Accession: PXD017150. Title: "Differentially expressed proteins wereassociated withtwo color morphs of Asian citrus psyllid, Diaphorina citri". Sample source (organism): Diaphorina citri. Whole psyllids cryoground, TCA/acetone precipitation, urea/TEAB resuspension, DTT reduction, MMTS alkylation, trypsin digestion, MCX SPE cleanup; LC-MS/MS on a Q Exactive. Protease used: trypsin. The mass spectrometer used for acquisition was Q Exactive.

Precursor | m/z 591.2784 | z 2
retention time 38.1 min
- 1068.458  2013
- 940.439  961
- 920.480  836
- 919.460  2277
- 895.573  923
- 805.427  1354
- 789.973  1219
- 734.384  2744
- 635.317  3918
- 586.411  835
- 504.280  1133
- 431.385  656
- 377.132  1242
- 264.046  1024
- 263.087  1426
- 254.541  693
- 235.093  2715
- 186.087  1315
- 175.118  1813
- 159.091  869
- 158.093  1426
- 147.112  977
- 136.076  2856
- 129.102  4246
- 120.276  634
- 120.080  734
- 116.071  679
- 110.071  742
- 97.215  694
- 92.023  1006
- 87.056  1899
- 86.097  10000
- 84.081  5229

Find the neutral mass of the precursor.
Applying (m/z − 1.00728) × 2 yields 1180.542 Da.

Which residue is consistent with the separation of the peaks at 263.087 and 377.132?
Peak-to-peak difference 114.045; matches asparagine (N), residue mass 114.043.

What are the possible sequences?
IC[Methylthio]NAVMVTER
Posterior probability: 0.99
Lower-ranked matches: n/a

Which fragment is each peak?
m/z 175.118: y1
m/z 504.280: y4
m/z 635.317: y5
m/z 734.384: y6
m/z 805.427: y7
m/z 919.460: y8
m/z 1068.458: y9
m/z 263.087: b2
m/z 377.132: b3
m/z 158.093: y1-NH3
m/z 235.093: a2
m/z 186.087: internal NA
m/z 264.046: internal C[Methylthio]N
m/z 86.097: immonium L/I
m/z 87.056: immonium N

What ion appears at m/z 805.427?
The signal at m/z 805.427 is annotated y7: the last 7 residues (AVMVTER), charge 1+.

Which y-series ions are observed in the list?
y1, y4, y5, y6, y7, y8 and y9.

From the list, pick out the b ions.
b2 and b3.

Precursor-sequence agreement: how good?
The computed m/z is 591.2774; the error is therefore +1.7 ppm.